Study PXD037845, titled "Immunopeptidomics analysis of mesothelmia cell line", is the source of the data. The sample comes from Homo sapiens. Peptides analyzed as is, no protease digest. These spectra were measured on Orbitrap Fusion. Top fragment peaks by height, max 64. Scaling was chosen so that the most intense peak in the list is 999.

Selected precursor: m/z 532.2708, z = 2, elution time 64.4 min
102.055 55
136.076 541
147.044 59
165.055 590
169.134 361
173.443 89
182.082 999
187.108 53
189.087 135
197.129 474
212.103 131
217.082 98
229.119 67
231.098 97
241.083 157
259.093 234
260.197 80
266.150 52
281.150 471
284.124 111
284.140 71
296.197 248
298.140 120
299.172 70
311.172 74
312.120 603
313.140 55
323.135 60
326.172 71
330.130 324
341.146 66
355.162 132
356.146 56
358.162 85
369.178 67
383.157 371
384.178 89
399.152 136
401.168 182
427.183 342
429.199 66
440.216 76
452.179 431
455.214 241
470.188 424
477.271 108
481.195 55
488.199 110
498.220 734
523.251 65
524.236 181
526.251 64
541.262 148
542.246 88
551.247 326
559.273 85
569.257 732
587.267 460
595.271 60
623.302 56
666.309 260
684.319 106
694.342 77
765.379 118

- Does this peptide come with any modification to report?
  None to report.

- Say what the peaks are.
  y1 +Y	182.082
y2 +V	281.150
y4 +PV	477.271
b2 +EE	259.093
b3 +A	330.130
b4 +A	401.168
b5 +S	488.199
b6 +V	587.267
b7 +P	684.319
b2-H2O	241.083
b3-H2O	312.120
b4-H2O	383.157
b5-H2O	470.188
b6-H2O	569.257
b7-H2O	666.309
b8-H2O	765.379
a1	102.055
a2	231.098
a6	559.273
int(VP-CO)	169.134
int(SV)	187.108
int(VP)	197.129
int(VPV)	296.197
imm. Y	136.076

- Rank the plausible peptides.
  1. EEAASVPVVY - 99%